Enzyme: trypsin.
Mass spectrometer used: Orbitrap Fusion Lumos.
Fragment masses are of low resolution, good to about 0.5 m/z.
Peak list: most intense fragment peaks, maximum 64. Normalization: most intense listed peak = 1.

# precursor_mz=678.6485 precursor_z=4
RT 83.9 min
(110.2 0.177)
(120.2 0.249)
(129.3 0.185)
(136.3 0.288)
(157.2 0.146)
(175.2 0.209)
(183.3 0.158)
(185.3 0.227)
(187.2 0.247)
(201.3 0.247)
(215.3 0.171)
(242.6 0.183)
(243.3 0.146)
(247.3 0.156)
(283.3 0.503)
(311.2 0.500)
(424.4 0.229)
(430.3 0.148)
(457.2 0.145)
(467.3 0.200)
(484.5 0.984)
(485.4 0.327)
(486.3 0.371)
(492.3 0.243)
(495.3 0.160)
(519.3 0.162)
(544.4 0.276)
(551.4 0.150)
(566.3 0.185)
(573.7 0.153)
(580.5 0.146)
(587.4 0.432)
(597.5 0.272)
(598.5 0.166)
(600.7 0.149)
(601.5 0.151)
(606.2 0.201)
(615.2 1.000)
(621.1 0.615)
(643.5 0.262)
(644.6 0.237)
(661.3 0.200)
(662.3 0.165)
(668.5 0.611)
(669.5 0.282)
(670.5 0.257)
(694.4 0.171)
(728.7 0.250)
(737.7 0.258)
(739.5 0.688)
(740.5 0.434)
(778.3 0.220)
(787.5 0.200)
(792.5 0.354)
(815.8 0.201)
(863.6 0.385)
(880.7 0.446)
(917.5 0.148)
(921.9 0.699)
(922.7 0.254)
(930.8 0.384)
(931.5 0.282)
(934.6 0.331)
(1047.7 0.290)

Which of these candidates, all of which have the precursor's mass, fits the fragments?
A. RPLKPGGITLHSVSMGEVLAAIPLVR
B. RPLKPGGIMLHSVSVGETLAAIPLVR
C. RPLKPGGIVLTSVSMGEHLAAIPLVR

Pick B, RPLKPGGIMLHSVSVGETLAAIPLVR.

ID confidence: almost certain
Ions assigned: y1 at 175.2 | y4 at 484.5 | y5 at 597.5 | y6 at 668.5 | y7 at 739.5 | b4 at 495.3 | b13^2 at 694.4 | b14^2 at 737.7 | b14^3 at 492.3 | b16^2 at 815.8 | b17^3 at 587.4 | b18^2 at 930.8 | b18^3 at 621.1 | y1-18 at 157.2 | y5-17 at 580.5 | immonium H at 110.2 | y4 isotope at 485.4 | y6 isotope at 669.5